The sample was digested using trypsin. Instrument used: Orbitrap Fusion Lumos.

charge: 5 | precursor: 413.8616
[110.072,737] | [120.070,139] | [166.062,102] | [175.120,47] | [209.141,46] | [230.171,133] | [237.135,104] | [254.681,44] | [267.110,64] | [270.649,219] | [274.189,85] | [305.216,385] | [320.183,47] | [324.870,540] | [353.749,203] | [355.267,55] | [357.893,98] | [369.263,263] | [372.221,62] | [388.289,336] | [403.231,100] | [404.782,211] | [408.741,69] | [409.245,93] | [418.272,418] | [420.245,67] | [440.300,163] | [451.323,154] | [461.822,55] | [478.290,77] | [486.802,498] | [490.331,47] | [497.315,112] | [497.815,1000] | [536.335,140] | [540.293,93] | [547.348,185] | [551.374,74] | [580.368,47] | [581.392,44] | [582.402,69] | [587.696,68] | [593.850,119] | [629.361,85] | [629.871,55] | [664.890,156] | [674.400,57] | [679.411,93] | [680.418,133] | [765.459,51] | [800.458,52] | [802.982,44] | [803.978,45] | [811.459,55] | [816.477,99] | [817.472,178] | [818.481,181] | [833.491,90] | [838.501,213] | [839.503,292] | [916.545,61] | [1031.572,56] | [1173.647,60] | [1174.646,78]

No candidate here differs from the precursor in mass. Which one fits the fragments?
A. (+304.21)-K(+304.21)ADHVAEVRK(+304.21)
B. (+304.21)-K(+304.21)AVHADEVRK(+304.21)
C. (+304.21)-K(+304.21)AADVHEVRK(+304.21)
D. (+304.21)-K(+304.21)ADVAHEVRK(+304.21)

Choose C, (+304.21)-K(+304.21)AADVHEVRK(+304.21).

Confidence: confident
Peak identities:
Imm-H: 110.072
internal VH-CO: 209.141
internal VH: 237.135
internal HE: 267.110
tag ion: 305.216
y5^3: 324.870
y3^2: 353.749
y6^3: 357.893
b1^2: 369.263
b2^2: 404.782
y4^2: 418.272
b3^2: 440.300
y1: 451.323
y5-NH3^2: 478.290
y5^2: 486.802
b4^2: 497.815
y6^2: 536.335
b5^2: 547.348
y7^2: 593.850
y9^2: 664.890